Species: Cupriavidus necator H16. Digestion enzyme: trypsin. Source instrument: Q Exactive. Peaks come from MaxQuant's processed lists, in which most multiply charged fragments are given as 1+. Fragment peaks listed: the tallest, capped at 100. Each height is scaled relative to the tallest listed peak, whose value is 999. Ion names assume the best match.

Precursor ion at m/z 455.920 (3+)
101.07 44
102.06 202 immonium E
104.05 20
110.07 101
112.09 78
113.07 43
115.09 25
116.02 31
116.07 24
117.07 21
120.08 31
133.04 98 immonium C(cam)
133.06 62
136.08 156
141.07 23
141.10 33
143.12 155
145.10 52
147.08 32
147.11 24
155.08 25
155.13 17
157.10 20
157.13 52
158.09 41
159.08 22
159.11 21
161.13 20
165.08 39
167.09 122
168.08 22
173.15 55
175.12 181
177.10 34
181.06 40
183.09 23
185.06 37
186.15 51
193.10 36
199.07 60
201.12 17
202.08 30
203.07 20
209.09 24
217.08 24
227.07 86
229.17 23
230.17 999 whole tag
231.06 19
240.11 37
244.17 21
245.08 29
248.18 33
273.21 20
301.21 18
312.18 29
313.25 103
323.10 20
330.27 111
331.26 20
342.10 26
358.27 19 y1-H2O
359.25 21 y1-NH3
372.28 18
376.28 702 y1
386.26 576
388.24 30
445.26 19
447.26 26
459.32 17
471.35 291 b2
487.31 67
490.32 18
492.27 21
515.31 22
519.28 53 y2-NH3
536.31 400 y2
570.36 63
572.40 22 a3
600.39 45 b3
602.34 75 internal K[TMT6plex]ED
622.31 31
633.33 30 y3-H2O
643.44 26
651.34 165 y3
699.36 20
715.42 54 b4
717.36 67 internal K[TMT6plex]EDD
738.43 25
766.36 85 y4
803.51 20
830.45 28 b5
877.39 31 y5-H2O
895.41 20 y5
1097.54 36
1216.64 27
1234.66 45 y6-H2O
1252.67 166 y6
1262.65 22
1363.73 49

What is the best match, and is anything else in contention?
{"LK[TMT6plex]EDDC[Carbamidomethyl]K[TMT6plex]": "99%"}

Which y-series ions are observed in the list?
y1, y2, y3, y4, y5 and y6.

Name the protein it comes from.
Adenylate kinase (adk, Q0KE20), residues 72 to 78.

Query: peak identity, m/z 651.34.
Ion y3 is the peak at m/z 651.34: the last 3 residues (DCK), charge 1+.

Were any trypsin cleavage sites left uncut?
Missed cleavages: 1; C-terminal to K2.